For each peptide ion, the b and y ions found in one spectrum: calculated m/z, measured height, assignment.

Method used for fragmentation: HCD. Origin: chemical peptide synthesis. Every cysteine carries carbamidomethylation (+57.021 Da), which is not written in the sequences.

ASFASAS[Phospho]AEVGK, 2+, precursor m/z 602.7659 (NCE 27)
• 147.113 = 45 y1
• 159.076 = 21 b2
• 204.134 = 31 y2
• 303.203 = 22 y3
• 306.145 = 37 b3
• 377.182 = 25 b4
• 414.679 = 7 y8(2+)
• 432.245 = 5 y4
• 450.197 = 7 y9(2+)
• 464.214 = 6 b5
• 503.282 = 14 y5
• 523.731 = 35 y10(2+)
• 567.247 = 6 y11(2+)
• 670.281 = 20 y6
• 741.318 = 13 y7
• 828.350 = 100 y8
• 899.387 = 87 y9
• 1046.455 = 14 y10
• 1133.487 = 5 y11

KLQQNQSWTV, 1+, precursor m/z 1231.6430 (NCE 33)
• 219.134 = 13 y2
• 242.186 = 13 b2
• 370.245 = 74 b3
• 405.213 = 12 y3
• 498.303 = 56 b4
• 612.346 = 100 b5
• 620.304 = 8 y5
• 734.347 = 10 y6
• 740.405 = 98 b6
• 827.437 = 88 b7
• 1013.516 = 83 b8
• 1114.564 = 48 b9

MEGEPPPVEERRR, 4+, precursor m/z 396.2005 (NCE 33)
• 163.112 = 1 y3(3+)
• 175.119 = 32 y1
• 244.164 = 7 y3(2+)
• 261.090 = 21 b2
• 308.686 = 7 y4(2+)
• 314.514 = 3 y7(3+)
• 318.112 = 13 b3
• 331.220 = 1 y2
• 346.865 = 11 y8(3+)
• 373.207 = 5 y5(2+)
• 379.216 = 6 y9(3+)
• 422.741 = 11 y6(2+)
• 447.154 = 20 b4
• 471.267 = 100 y7(2+)
• 487.321 = 2 y3
• 519.794 = 46 y8(2+)
• 544.207 = 7 b5
• 568.320 = 21 y9(2+)
• 661.352 = 1 y11(2+)

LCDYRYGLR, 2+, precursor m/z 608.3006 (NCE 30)
• 175.119 = 25 y1
• 274.122 = 7 b2
• 345.224 = 2 y3
• 389.149 = 2 b3
• 414.230 = 100 y6(2+)
• 471.743 = 7 y7(2+)
• 508.288 = 9 y4
• 551.759 = 6 y8(2+)
• 708.313 = 2 b5
• 928.398 = 2 b7
• 1041.482 = 12 b8
• 1102.510 = 3 y8

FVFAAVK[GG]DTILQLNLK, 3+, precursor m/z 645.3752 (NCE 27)
• 147.113 = 7 y1
• 247.144 = 50 b2
• 260.197 = 4 y2
• 364.737 = 5 y6(2+)
• 374.240 = 9 y3
• 394.213 = 11 b3
• 487.324 = 12 y4
• 536.287 = 6 b5
• 615.382 = 19 y5
• 635.355 = 5 b6
• 650.385 = 20 y10(2+)
• 699.919 = 26 y11(2+)
• 728.466 = 40 y6
• 735.438 = 36 y12(2+)
• 770.956 = 17 y13(2+)
• 841.551 = 10 y7
• 844.491 = 100 y14(2+)
• 894.025 = 8 y15(2+)
• 942.598 = 7 y8
• 1057.625 = 31 y9
• 1299.763 = 15 y10

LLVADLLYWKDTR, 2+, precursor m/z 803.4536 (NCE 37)
• 175.119 = 9 y1
• 227.175 = 78 b2
• 276.167 = 100 y2
• 326.244 = 13 b3
• 391.194 = 8 y3
• 397.281 = 1 b4
• 434.719 = 1 y6(2+)
• 491.261 = 3 y7(2+)
• 512.308 = 13 b5
• 519.289 = 11 y4
• 547.803 = 3 y8(2+)
• 605.317 = 3 y9(2+)
• 625.392 = 3 b6
• 640.835 = 4 y10(2+)
• 690.370 = 4 y11(2+)
• 705.368 = 28 y5
• 738.476 = 1 b7
• 868.431 = 56 y6
• 981.515 = 37 y7
• 1094.599 = 29 y8
• 1209.626 = 26 y9
• 1280.663 = 39 y10
• 1379.732 = 22 y11
• 1492.816 = 1 y12

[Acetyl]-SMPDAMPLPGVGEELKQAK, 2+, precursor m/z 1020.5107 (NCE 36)
• 147.113 = 4 y1
• 218.150 = 5 y2
• 261.090 = 14 b2
• 346.208 = 9 y3
• 358.143 = 3 b3
• 473.170 = 67 b4
• 474.303 = 19 y4
• 501.285 = 2 y9(2+)
• 529.796 = 3 y10(2+)
• 544.207 = 49 b5
• 578.322 = 48 y11(2+)
• 587.388 = 16 y5
• 634.864 = 3 y12(2+)
• 675.248 = 4 b6
• 716.430 = 13 y6
• 845.473 = 5 y7
• 902.494 = 30 y8
• 1001.563 = 5 y9
• 1058.584 = 10 y10
• 1155.637 = 100 y11
• 1268.721 = 8 y12
• 1365.774 = 59 y13
• 1496.814 = 6 y14

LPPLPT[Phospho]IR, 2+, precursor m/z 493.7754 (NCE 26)
• 175.119 = 6 y1
• 211.144 = 43 b2
• 288.203 = 11 y2
• 308.197 = 6 b3
• 388.707 = 4 y6(2+)
• 421.281 = 5 b4
• 437.233 = 92 y7(2+)
• 566.270 = 12 y4
• 776.407 = 100 y6
• 873.459 = 4 y7

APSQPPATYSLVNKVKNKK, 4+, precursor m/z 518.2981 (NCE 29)
• 147.113 = 19 y1
• 169.097 = 10 b2
• 256.129 = 3 b3
• 275.208 = 4 y2
• 384.188 = 27 b4
• 386.584 = 5 y10(3+)
• 389.251 = 3 y3
• 429.780 = 6 y7(2+)
• 440.938 = 20 y11(3+)
• 474.621 = 7 y12(3+)
• 479.314 = 27 y8(2+)
• 481.241 = 34 b5
• 517.346 = 6 y4
• 530.651 = 3 y14(3+)
• 535.856 = 25 y9(2+)
• 563.002 = 26 y15(3+)
• 579.372 = 100 y10(2+)
• 616.414 = 3 y5
• 649.330 = 29 b7
• 660.904 = 52 y11(2+)
• 711.427 = 31 y12(2+)
• 746.946 = 11 y13(2+)
• 750.378 = 23 b8
• 795.472 = 8 y14(2+)
• 843.999 = 14 y15(2+)
• 858.552 = 4 y7

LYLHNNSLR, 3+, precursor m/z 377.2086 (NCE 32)
• 175.119 = 34 y1
• 277.155 = 4 b2
• 288.203 = 5 y2
• 370.694 = 100 y6(2+)
• 375.235 = 8 y3
• 427.236 = 12 y7(2+)
• 489.278 = 21 y4
• 508.767 = 4 y8(2+)
• 603.321 = 89 y5
• 740.380 = 39 y6
• 853.464 = 3 y7

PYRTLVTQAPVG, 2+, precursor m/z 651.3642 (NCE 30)
• 175.108 = 5 y2
• 272.160 = 100 y3
• 343.198 = 16 y4
• 365.716 = 2 b6(2+)
• 416.240 = 2 b7(2+)
• 417.224 = 3 b3
• 471.256 = 9 y5
• 480.269 = 17 b8(2+)
• 515.788 = 18 b9(2+)
• 564.314 = 13 b10(2+)
• 613.848 = 2 b11(2+)
• 631.356 = 5 b5
• 730.425 = 17 b6
• 831.472 = 9 b7
• 959.531 = 24 b8
• 1030.568 = 97 b9

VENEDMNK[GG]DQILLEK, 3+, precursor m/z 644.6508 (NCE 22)
• 147.113 = 5 y1
• 229.118 = 35 b2
• 276.155 = 8 y2
• 343.161 = 3 b3
• 372.237 = 2 y6(2+)
• 389.239 = 8 y3
• 472.204 = 4 b4
• 502.324 = 9 y4
• 537.730 = 4 b8(2+)
• 550.819 = 4 y8(2+)
• 587.231 = 4 b5
• 595.243 = 4 b9(2+)
• 607.841 = 5 y9(2+)
• 615.408 = 8 y5
• 659.272 = 3 b10(2+)
• 673.361 = 6 y10(2+)
• 715.814 = 2 b11(2+)
• 718.271 = 2 b6
• 730.874 = 14 y11(2+)
• 743.466 = 6 y6
• 772.357 = 2 b12(2+)
• 795.396 = 15 y12(2+)
• 852.417 = 100 y13(2+)
• 858.493 = 11 y7
• 916.938 = 37 y14(2+)